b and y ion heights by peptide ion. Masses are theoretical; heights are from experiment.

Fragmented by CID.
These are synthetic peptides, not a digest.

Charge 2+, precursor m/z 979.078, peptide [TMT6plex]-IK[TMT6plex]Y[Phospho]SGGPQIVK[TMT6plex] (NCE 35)
343.2543, 9 [b1]
376.2757, 92 [y1]
475.3441, 49 [y2]
588.4282, 36 [y3]
621.3384, 2 [b7^2]
685.3677, 30 [b8^2]
700.5121, 35 [b2]
716.4868, 4 [y4]
741.9097, 28 [b9^2]
791.4440, 38 [b10^2]
807.9547, 50 [y10^2]
813.5396, 55 [y5]
870.5610, 38 [y6]
927.5825, 28 [y7]
943.5418, 18 [b3]
1014.6145, 25 [y8]
1030.5739, 12 [b4]
1087.5953, 28 [b5]
1144.6168, 44 [b6]
1241.6696, 2 [b7]
1257.6442, 21 [y9]
1369.7281, 28 [b8]
1482.8121, 54 [b9]
1581.8806, 100 [b10]
1614.9021, 11 [y10]

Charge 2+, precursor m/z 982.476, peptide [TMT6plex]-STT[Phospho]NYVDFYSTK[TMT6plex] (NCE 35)
317.2022, 3 [b1]
376.2757, 10 [y1]
418.2499, 2 [b2]
477.3234, 8 [y2]
564.3555, 21 [y3]
599.2639, 2 [b3]
713.3068, 5 [b4]
727.4188, 19 [y4]
874.4872, 100 [y5]
876.3702, 19 [b5]
989.5141, 21 [y6]
1088.5825, 26 [y7]
1090.4656, 47 [b7]
1237.5339, 8 [b8]
1251.6459, 16 [y8]
1365.6888, 64 [y9]
1400.5973, 8 [b9]
1487.6293, 1 [b10]
1647.7505, 2 [y11]

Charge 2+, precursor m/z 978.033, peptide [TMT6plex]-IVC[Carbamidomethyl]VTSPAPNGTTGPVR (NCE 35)
343.2543, 26 [b1]
371.2401, 1 [y3]
428.2616, 4 [y4]
442.3227, 27 [b2]
529.3093, 3 [y5]
602.3533, 43 [b3]
630.3569, 2 [y6]
687.3784, 6 [y7]
701.4218, 33 [b4]
801.4213, 4 [y8]
802.4694, 38 [b5]
889.5015, 41 [b6]
898.4741, 35 [y9]
969.5112, 7 [y10]
1057.5913, 26 [b8]
1066.5640, 100 [y11]
1153.5961, 45 [y12]
1154.6440, 19 [b9]
1254.6437, 65 [y13]
1268.6870, 4 [b10]
1325.7085, 2 [b11]
1353.7122, 21 [y14]
1426.7562, 3 [b12]
1513.7428, 36 [y15]
1527.8038, 3 [b13]
1584.8253, 2 [b14]
1612.8112, 38 [y16]
1780.9465, 4 [b16]

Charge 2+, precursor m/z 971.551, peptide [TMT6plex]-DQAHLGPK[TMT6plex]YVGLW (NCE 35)
345.1971, 22 [b1]
426.2323, 1 [b6^2]
473.2557, 22 [b2]
474.2711, 4 [y4]
544.2928, 33 [b3]
631.3790, 2 [y9^2]
637.3344, 5 [y5]
653.3876, 66 [b8^2]
681.3517, 72 [b4]
699.9084, 6 [y10^2]
735.4269, 80 [y11^2]
784.4535, 66 [b10^2]
794.4358, 61 [b5]
799.4562, 9 [y12^2]
812.9642, 76 [b11^2]
851.4573, 31 [b6]
869.5062, 84 [b12^2]
948.5101, 5 [b7]
994.5923, 4 [y6]
1091.6451, 35 [y7]
1148.6665, 100 [y8]
1261.7506, 37 [y9]
1305.7679, 4 [b8]
1398.8096, 22 [y10]
1468.8313, 2 [b9]
1469.8467, 10 [y11]
1597.9053, 8 [y12]

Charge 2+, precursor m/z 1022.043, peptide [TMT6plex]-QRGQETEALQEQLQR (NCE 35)
303.1775, 3 [y2]
358.2288, 8 [b1]
416.2616, 5 [y3]
514.3299, 16 [b2]
529.7750, 5 [b7^2]
544.3202, 57 [y4]
565.2936, 4 [b8^2]
571.3514, 3 [b3]
608.3200, 1 [y10^2]
621.8356, 10 [b9^2]
672.8413, 5 [y11^2]
673.3628, 13 [y5]
685.8649, 13 [b10^2]
699.4099, 15 [b4]
736.8706, 5 [y12^2]
750.3862, 23 [b11^2]
801.4213, 12 [y6]
814.4155, 50 [b12^2]
828.4525, 71 [b5]
843.4319, 23 [y14^2]
870.9575, 14 [b13^2]
914.5054, 12 [y7]
929.5002, 10 [b6]
934.9868, 67 [b14^2]
985.5425, 100 [y8]
1058.5428, 61 [b7]
1114.5851, 11 [y9]
1129.5800, 16 [b8]
1215.6328, 90 [y10]
1242.6639, 23 [b9]
1344.6754, 10 [y11]
1370.7225, 17 [b10]
1472.7340, 12 [y12]
1499.7651, 68 [b11]
1529.7554, 66 [y13]
1627.8237, 13 [b12]
1685.8566, 2 [y14]
1740.9078, 10 [b13]
1868.9664, 35 [b14]

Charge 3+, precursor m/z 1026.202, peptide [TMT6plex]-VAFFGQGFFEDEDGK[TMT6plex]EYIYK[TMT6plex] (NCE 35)
329.2386, 17 [b1]
376.2757, 19 [y1]
400.2757, 25 [b2]
539.3391, 42 [y2]
547.3442, 36 [b3]
651.3971, 6 [y6^2]
652.4232, 19 [y3]
694.4125, 31 [b4]
737.4213, 22 [y8^2]
751.4340, 14 [b5]
815.4865, 42 [y4]
859.4561, 42 [y10^2]
879.4926, 31 [b6]
923.9774, 11 [y11^2]
936.5141, 17 [b7]
944.5291, 28 [y5]
997.5116, 36 [y12^2]
1067.0383, 28 [b15^2]
1071.0458, 17 [y13^2]
1083.5825, 19 [b8]
1099.5565, 50 [y14^2]
1131.5596, 47 [b16^2]
1163.5858, 6 [y15^2]
1192.0966, 78 [y16^2]
1213.0913, 22 [b17^2]
1230.6509, 11 [b9]
1265.6307, 69 [y17^2]
1269.6333, 50 [b18^2]
1301.7870, 3 [y6]
1339.1649, 28 [y18^2]
1351.1649, 31 [b19^2]
1358.8083, 31 [y7]
1359.6935, 33 [b10]
1374.6835, 100 [y19^2]
1473.8353, 11 [y8]
1474.7205, 58 [b11]
1602.8779, 8 [y9]
1603.7631, 14 [b12]
1717.9049, 11 [y10]
1718.7899, 81 [b13]
1846.9475, 3 [y11]

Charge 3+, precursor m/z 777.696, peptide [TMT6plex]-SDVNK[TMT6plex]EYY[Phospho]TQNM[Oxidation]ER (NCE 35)
304.1616, 9 [y2]
317.2022, 7 [b1]
432.2292, 86 [b2]
451.1969, 5 [y3]
501.8029, 36 [b5^2]
519.1915, 1 [y7^2]
531.2976, 14 [b3]
565.2399, 13 [y4]
566.3242, 72 [b6^2]
600.7232, 5 [y8^2]
645.3405, 12 [b4]
647.8558, 52 [b7^2]
665.2445, 5 [y9^2]
693.2985, 14 [y5]
769.3707, 35 [b8^2]
794.3461, 10 [y6]
819.8945, 16 [b9^2]
843.8734, 12 [y10^2]
883.9238, 31 [b10^2]
900.8949, 29 [y11^2]
940.9453, 47 [b11^2]
950.4291, 100 [y12^2]
1002.5984, 12 [b5]
1007.9426, 29 [y13^2]
1014.4630, 15 [b12^2]
1037.3757, 12 [y7]
1078.9843, 51 [b13^2]
1131.6410, 3 [b6]
1200.4391, 19 [y8]
1294.7043, 1 [b7]
1329.4817, 2 [y9]
1537.7340, 1 [b8]

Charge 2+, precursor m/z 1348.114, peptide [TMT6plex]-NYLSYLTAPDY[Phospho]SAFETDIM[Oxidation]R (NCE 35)
435.2384, 3 [y3]
507.2765, 18 [b2]
550.2654, 4 [y4]
620.3605, 29 [b3]
651.3130, 5 [y5]
707.3926, 29 [b4]
770.8049, 7 [y12^2]
780.3557, 3 [y6]
856.8473, 5 [y14^2]
870.4559, 43 [b5]
913.3893, 4 [y15^2]
927.4241, 14 [y7]
983.5400, 79 [b6]
994.9210, 7 [y16^2]
998.4612, 9 [y8]
1038.4370, 1 [y17^2]
1084.5876, 92 [b7]
1085.4932, 45 [y9]
1094.9790, 13 [y18^2]
1155.6248, 98 [b8]
1176.5107, 8 [y19^2]
1252.6775, 12 [b9]
1328.5228, 33 [y10]
1367.7045, 36 [b10]
1443.5498, 9 [y11]
1540.6025, 100 [y12]
1610.7341, 9 [b11]
1611.6396, 55 [y13]
1697.7661, 4 [b12]
1712.6874, 28 [y14]
1768.8032, 3 [b13]
1825.7714, 19 [y15]
1915.8717, 4 [b14]
1988.8347, 9 [y16]

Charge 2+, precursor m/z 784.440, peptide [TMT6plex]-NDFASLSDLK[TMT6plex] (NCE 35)
344.2131, 7 [b1]
376.2757, 16 [y1]
459.2401, 57 [b2]
489.3598, 100 [y2]
555.3239, 2 [y8^2]
604.3867, 7 [y3]
606.3085, 17 [b3]
677.3456, 19 [b4]
691.4188, 26 [y4]
764.3776, 17 [b5]
804.5028, 10 [y5]
877.4617, 14 [b6]
891.5349, 22 [y6]
962.5720, 14 [y7]
964.4937, 8 [b7]
1079.5206, 100 [b8]
1109.6404, 49 [y8]
1192.6047, 13 [b9]
1224.6674, 7 [y9]

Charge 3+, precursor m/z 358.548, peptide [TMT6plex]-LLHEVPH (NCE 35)
127.0684, 3 [y2^2]
156.0768, 29 [y1]
253.1295, 34 [y2]
297.2023, 88 [b3^2]
309.6534, 39 [y5^2]
343.2543, 57 [b1]
352.1979, 60 [y3]
361.7236, 15 [b4^2]
366.1954, 1 [y6^2]
411.2578, 72 [b5^2]
456.3383, 100 [b2]
459.7841, 30 [b6^2]
481.2405, 35 [y4]
593.3973, 10 [b3]
618.2994, 3 [y5]
722.4398, 2 [b4]
821.5082, 2 [b5]

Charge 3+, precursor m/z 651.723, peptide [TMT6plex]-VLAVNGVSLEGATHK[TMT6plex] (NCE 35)
188.6415, 1 [y1^2]
257.1710, 21 [y2^2]
307.6948, 17 [y3^2]
329.2386, 9 [b1]
343.2133, 11 [y4^2]
371.7241, 29 [y5^2]
376.2757, 76 [y1]
436.2454, 12 [y6^2]
442.3227, 14 [b2]
492.7874, 20 [y7^2]
513.3598, 100 [b3]
536.3034, 33 [y8^2]
585.8376, 16 [y9^2]
612.4282, 36 [b4]
614.3823, 68 [y3]
671.3698, 7 [y11^2]
685.4194, 17 [y4]
720.9041, 13 [y12^2]
726.4711, 22 [b5]
742.4409, 69 [y5]
756.4226, 7 [y13^2]
783.4926, 44 [b6]
789.4460, 28 [b14^2]
812.9647, 16 [y14^2]
871.4835, 30 [y6]
882.5610, 51 [b7]
969.5930, 21 [b8]
984.5676, 8 [y7]
1071.5996, 15 [y8]
1082.6771, 5 [b9]
1211.7197, 16 [b10]
1268.7412, 5 [b11]
1339.7783, 5 [b12]
1341.7324, 1 [y11]
1440.8259, 8 [b13]

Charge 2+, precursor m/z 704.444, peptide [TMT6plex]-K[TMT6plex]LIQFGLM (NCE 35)
263.1424, 1 [y2]
467.2323, 2 [y4]
471.3311, 40 [b4^2]
544.8652, 29 [b5^2]
573.3760, 100 [b6^2]
587.4281, 6 [b1]
629.9180, 83 [b7^2]
813.5963, 11 [b3]
941.6548, 12 [b4]
1145.7446, 3 [b6]